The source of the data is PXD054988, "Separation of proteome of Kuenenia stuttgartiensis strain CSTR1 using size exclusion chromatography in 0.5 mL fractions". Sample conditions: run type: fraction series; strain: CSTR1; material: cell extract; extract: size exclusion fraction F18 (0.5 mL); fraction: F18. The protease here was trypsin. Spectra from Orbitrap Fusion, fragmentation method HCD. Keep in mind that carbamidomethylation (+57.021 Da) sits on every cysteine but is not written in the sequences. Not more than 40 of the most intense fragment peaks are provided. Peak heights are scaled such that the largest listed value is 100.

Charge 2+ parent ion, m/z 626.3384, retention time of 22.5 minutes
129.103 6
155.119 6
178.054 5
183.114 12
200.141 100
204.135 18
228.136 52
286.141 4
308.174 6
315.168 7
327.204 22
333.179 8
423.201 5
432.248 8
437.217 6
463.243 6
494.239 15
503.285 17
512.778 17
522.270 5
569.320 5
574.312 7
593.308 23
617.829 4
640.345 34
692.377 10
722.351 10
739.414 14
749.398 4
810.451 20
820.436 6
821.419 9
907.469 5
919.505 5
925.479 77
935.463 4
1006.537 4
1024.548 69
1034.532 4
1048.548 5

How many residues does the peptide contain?
12 residues.

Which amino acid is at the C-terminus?
Lysine, written K.

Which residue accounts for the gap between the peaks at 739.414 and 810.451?
The residue mass of alanine (A) is 71.037, which matches the gap of 71.037.

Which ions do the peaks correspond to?
204.135	y2 +GK
333.179	y3 +E
432.248	y4 +V
503.285	y5 +A
640.345	y6 +H
739.414	y7 +V
810.451	y8 +A
925.479	y9 +D
463.243	y9^2+
1024.548	y10 +V
512.778	y10^2+
569.320	y11^2+ +L
228.136	b2 +NL
327.204	b3 +V
749.398	b7
820.436	b8 +A
919.505	b9 +V
1048.548	b10 +E
129.103	y1-H2O
315.168	y3-H2O
907.469	y9-H2O
1006.537	y10-H2O
200.141	a2
617.829	prec-NH3^2+
286.141	internal-VDA
308.174	internal-AVH
423.201	internal-DAVH
437.217	internal-HAVE

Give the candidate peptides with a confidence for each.
NLVDAVHAVEGK
Assignment confidence: 99%